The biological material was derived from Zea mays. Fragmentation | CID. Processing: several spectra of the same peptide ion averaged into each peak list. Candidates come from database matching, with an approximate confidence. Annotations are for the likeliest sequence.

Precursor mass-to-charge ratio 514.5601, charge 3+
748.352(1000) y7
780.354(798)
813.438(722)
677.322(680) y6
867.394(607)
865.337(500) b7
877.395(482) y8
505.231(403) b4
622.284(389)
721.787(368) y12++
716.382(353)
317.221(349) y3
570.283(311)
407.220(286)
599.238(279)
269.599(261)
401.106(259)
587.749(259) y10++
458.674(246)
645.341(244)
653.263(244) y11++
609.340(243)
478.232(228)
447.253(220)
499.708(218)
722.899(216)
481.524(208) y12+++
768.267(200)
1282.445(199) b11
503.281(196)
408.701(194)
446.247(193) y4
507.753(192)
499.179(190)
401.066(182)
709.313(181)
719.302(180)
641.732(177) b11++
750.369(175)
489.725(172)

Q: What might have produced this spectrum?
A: VHMHC(cam)EAC(cam)AEGIK
Probability: 99%